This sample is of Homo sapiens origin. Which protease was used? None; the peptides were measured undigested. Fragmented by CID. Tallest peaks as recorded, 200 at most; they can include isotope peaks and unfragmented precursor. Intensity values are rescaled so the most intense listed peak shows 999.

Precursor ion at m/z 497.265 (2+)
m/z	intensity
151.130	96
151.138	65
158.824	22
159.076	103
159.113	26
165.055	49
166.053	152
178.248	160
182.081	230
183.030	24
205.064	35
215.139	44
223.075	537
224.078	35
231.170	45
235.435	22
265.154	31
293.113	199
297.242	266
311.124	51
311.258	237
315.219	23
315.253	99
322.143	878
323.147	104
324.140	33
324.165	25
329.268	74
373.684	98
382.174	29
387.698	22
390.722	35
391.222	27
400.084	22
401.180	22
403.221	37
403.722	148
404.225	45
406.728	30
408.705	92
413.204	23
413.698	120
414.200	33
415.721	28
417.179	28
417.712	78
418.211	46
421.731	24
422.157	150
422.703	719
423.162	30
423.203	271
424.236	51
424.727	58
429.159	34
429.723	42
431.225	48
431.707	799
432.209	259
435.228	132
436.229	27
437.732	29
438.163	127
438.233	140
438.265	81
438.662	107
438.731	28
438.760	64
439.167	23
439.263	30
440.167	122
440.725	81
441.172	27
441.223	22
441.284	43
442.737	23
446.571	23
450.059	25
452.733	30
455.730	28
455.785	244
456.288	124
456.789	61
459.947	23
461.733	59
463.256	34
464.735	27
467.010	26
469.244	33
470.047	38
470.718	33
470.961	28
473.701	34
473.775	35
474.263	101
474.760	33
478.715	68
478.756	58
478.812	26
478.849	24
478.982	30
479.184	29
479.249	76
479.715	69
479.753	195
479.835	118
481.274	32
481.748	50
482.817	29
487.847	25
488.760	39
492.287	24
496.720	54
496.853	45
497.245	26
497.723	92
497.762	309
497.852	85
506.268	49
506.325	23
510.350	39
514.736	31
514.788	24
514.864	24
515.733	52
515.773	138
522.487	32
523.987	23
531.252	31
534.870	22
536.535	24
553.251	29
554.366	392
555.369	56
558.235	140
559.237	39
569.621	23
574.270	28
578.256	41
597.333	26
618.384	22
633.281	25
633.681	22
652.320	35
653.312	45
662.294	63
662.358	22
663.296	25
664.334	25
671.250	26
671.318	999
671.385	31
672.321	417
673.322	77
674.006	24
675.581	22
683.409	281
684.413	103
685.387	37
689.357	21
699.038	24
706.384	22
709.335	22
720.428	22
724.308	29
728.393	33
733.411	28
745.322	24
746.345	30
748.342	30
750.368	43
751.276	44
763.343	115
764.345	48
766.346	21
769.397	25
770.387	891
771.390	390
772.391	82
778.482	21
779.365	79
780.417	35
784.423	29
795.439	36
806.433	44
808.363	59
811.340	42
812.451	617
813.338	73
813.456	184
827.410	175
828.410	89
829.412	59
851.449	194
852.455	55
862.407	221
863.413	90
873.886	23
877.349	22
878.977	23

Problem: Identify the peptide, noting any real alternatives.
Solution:
1. AAAKVLEEY - 99%

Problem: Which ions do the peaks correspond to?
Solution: 182.081 -> y1+, 293.113 -> y2-H2O+, 311.124 -> y2+, 406.728 -> b8++, 417.712 -> y7-NH3++, 418.211 -> y7-NH3++ isotope, 422.157 -> y3-H2O+, 423.162 -> y3-H2O+ isotope, 440.167 -> y3+, 441.172 -> y3+ isotope, 441.284 -> b5+, 553.251 -> y4+, 554.366 -> b6+, 555.369 -> b6+ isotope, 652.320 -> y5+, 683.409 -> b7+, 684.413 -> b7+ isotope, 780.417 -> y6+, 812.451 -> b8+, 813.456 -> b8+ isotope, 851.449 -> y7+, 852.455 -> y7+ isotope

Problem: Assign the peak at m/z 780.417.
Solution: The peak at m/z 780.417 is the ion y6+, which here means the last 6 residues (KVLEEY), charge 1+.

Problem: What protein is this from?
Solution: Serine palmitoyltransferase 2 (SPTLC2, O15270), residues 191 to 199.

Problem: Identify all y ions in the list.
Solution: y1, y2, y3, y4, y5, y6 and y7.

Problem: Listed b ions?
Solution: b5, b6, b7 and b8.